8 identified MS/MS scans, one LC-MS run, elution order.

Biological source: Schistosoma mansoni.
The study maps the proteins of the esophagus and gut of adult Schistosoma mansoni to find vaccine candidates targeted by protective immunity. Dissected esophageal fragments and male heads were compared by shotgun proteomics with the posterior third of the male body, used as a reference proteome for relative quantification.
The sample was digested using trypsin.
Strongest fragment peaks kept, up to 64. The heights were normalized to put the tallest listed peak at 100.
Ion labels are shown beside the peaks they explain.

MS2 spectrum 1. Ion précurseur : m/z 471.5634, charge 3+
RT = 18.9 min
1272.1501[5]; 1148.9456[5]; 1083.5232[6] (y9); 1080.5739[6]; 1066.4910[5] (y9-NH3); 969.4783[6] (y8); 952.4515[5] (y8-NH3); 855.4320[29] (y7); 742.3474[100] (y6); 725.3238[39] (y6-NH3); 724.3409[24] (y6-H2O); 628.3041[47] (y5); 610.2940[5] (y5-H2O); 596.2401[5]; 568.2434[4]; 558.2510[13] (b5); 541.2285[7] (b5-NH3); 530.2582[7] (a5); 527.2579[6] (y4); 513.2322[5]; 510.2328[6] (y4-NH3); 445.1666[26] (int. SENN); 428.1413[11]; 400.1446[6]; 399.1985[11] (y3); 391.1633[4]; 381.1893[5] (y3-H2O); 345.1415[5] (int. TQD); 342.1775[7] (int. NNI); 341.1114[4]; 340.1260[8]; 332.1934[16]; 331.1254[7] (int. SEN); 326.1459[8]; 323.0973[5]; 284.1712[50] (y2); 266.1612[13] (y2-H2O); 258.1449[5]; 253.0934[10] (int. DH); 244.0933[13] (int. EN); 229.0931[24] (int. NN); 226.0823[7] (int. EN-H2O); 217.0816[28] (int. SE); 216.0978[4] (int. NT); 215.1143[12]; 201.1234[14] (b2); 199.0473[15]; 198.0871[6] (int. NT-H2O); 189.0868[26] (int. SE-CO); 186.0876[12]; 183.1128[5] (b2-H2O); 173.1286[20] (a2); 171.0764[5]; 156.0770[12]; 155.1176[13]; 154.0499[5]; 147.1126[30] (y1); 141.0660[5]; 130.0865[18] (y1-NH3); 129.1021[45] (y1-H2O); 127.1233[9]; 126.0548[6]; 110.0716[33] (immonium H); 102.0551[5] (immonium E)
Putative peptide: ISENNINTQDHK
Conf.: very high
Could also be: none found
Modifications: none
Order taken from the database: I1-S2

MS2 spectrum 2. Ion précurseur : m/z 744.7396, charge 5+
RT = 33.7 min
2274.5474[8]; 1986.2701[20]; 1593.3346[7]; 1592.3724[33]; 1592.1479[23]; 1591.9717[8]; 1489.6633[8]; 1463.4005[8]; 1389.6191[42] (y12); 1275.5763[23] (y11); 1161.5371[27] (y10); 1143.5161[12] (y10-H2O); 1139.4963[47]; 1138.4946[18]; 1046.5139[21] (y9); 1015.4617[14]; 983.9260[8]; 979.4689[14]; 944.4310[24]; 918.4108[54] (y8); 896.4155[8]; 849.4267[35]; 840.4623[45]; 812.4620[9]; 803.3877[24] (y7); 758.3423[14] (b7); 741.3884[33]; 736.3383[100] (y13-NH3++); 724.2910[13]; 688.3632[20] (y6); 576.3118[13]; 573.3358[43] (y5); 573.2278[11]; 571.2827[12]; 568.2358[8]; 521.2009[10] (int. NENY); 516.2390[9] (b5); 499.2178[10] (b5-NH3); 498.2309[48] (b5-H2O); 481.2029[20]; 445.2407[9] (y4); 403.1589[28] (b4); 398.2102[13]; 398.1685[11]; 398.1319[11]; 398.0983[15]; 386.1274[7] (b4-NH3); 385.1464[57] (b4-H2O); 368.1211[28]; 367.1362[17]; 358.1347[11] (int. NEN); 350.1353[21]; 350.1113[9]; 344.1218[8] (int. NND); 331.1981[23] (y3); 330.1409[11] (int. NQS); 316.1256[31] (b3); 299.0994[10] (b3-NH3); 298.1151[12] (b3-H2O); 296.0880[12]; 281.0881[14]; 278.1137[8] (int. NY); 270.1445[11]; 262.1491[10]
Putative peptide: NNSSINQSNENYITAHEESVVNNDKDDDKNSPK
Conf.: high
Could also be: none found
Modifications: none
Order taken from the database: N1-S3, N6-Q7, S8-V21, S31-K33

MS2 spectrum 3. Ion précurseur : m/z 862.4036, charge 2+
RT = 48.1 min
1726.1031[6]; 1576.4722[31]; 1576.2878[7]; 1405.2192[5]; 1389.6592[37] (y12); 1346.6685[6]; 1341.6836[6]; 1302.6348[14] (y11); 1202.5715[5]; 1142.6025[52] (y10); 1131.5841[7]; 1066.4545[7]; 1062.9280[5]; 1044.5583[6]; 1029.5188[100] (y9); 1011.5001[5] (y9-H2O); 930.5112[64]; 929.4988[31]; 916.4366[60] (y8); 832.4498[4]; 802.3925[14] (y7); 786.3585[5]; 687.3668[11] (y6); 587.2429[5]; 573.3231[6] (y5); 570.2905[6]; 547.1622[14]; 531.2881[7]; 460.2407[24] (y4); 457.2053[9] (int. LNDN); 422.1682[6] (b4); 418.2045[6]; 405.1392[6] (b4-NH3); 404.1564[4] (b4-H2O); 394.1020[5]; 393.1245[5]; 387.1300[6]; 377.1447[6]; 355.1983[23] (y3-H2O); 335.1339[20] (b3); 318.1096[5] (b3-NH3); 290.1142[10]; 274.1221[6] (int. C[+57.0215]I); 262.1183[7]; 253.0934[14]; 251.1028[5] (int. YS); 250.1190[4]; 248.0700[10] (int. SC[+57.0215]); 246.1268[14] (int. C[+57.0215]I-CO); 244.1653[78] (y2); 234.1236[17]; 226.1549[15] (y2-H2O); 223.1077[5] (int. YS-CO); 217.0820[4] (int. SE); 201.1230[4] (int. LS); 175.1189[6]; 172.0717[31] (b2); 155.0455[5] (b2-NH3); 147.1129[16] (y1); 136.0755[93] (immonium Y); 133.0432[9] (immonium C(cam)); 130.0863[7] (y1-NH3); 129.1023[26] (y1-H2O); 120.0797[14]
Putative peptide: GNYSC[+57.0215]ILNDNLSEPK
Conf.: very high
Could also be: none found
Modifications: carbamidomethylation on C5
Protein match: Uncharacterized protein (G4VJ49)
Position in protein: 108-122
Organism: Schistosoma mansoni
Order taken from the database: G1-N2, S12-E13

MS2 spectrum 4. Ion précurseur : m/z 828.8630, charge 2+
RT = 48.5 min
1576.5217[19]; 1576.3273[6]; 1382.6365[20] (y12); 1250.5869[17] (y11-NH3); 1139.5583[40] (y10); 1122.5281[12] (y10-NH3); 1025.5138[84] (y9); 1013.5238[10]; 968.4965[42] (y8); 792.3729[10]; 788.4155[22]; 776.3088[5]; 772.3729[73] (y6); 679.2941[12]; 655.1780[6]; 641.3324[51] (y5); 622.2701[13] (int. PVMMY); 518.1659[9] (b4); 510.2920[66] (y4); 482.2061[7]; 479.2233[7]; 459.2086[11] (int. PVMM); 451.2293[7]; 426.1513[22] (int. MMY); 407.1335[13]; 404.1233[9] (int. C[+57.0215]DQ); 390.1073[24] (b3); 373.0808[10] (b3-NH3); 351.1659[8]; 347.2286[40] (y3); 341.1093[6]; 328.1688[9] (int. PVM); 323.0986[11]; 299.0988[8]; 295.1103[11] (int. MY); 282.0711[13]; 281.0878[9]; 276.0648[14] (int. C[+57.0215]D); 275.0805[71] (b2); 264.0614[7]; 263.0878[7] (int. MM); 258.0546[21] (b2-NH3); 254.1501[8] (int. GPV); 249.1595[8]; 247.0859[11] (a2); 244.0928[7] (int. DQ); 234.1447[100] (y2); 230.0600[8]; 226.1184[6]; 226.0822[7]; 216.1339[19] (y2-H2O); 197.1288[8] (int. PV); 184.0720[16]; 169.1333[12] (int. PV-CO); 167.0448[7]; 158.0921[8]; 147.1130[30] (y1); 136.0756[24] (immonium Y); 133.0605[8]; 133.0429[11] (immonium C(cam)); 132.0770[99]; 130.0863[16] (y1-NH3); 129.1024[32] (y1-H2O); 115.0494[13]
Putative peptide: NC[+57.0215]DQNGPVMMYISK
Conf.: very high
Could also be: none found
Modifications: carbamidomethylation on C2
Protein match: Tr-type G domain-containing protein (A0A5K4F8X9)
Position in protein: 379-392
Organism: Schistosoma mansoni
Order taken from the database: N1-C2, P7-V8

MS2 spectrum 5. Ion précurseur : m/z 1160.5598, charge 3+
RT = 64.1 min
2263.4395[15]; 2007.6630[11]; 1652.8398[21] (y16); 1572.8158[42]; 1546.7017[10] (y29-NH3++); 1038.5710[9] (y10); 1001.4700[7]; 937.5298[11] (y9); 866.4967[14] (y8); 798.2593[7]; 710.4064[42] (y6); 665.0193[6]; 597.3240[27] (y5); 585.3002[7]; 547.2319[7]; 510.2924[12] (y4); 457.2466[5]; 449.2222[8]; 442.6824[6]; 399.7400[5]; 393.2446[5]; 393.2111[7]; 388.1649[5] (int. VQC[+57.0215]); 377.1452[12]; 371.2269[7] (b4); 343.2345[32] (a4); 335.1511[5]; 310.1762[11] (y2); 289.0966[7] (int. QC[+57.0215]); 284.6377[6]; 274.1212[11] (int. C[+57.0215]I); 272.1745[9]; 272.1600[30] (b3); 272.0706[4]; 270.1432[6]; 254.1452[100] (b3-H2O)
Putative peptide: VTAVQC[+57.0215]IDSDGLC[+57.0215]IASHGTVNDQTAGVLSSIYK
Conf.: high
Could also be: none found
Modifications: carbamidomethylation on C6 and carbamidomethylation on C13
Protein match: Late endosomal/lysosomal adaptor and MAPK and MTOR activator 5 (A0A3Q0KVC2)
Position in protein: 18-50
Organism: Schistosoma mansoni
Order taken from the database: V1-A3, Q5-H17, G18-Q23, G26-V27, S30-I31, Y32-K33

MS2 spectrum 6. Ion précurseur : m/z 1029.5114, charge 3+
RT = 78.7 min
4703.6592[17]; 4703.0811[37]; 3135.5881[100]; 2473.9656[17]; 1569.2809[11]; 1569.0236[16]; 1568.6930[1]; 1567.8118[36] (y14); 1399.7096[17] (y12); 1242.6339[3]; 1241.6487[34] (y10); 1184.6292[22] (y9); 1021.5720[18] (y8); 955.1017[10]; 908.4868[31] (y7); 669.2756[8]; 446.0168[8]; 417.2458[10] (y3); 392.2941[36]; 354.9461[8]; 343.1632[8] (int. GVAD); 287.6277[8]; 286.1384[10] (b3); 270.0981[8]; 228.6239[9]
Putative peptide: VEGVADGSALLSWSM[+15.9949]PAGTGYISQYIIER
Conf.: high
Could also be: none found
Modifications: oxidation on M15
Order taken from the database: V1-G3, V4-M15, P16-A17, G18-T19, S23-I26, I27-R29

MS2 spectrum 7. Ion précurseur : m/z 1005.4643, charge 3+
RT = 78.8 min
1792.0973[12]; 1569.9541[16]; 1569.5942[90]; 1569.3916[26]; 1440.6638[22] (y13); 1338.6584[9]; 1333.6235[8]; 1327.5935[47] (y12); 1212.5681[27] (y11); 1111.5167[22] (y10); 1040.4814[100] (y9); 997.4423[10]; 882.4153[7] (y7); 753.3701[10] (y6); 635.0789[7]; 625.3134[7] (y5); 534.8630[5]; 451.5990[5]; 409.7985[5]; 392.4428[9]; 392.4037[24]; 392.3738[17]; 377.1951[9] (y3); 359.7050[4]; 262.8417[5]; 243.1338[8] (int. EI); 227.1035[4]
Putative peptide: QVEIDSQQC[+57.0215]MLEILDTAGTEQFTAMR
Conf.: high
Could also be: none found
Modifications: carbamidomethylation on C9
Protein match: small monomeric GTPase (G4VFV4)
Position in protein: 43-68
Organism: Schistosoma mansoni
Order taken from the database: Q1-I13, G18-T19, F22-T23, A24-R26

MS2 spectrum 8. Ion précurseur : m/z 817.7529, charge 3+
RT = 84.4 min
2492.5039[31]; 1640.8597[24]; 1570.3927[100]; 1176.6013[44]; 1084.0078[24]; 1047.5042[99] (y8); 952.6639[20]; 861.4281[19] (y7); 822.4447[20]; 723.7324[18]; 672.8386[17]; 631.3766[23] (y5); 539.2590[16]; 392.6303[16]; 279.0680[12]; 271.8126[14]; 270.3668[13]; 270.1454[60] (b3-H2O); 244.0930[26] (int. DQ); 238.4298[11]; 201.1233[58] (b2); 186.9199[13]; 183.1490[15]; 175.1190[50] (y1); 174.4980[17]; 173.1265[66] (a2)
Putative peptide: LSSLDQFADSLVKWDDLITER
Conf.: high
Could also be: none found
Modifications: none
Order taken from the database: L1-S2, S3-K13, L17-E20